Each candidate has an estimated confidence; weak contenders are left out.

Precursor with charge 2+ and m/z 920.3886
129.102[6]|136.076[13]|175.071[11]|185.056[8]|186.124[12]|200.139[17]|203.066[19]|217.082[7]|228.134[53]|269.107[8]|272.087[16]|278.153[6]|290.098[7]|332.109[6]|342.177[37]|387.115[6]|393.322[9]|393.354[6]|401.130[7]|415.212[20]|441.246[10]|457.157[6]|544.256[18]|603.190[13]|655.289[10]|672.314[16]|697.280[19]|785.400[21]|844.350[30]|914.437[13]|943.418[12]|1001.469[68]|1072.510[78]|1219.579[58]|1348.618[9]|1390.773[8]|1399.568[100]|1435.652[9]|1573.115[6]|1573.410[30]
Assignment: DSSDSEFASEIQEHMK
Confidence: 99%
Also possible: -
Mods: none
Monoisotopic mass: 1838.7629 Da
Error: -0.1 ppm
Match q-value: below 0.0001
Precursor neutral mass: 1838.763 Da
Stretches of unproven order: D1-S2, M15-K16
Ion assignments:
129.102[6] y1-18|136.076[13] unassigned|175.071[11] a2|185.056[8] b2-18|186.124[12] unassigned|200.139[17] unassigned|203.066[19] b2|217.082[7] int. SE|228.134[53] unassigned|269.107[8] int. HM|272.087[16] b3-18|278.153[6] y2|290.098[7] b3|332.109[6] int. DSE|342.177[37] unassigned|387.115[6] b4-18|393.322[9] unassigned|393.354[6] unassigned|401.130[7] unassigned|415.212[20] y3|441.246[10] unassigned|457.157[6] unassigned|544.256[18] y4|603.190[13] b6-18|655.289[10] y5-17|672.314[16] y5|697.280[19] unassigned|785.400[21] y6|844.350[30] unassigned|914.437[13] y7|943.418[12] unassigned|1001.469[68] y8|1072.510[78] y9|1219.579[58] y10|1348.618[9] y11|1390.773[8] unassigned|1399.568[100] unassigned|1435.652[9] y12|1573.115[6] unassigned|1573.410[30] unassigned

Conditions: The sample material stems from Schistosoma mansoni. Experimental condition: material: esophageal fragment; time: adult, 45 days after mouse infection. The protein sample was treated with trypsin for digestion.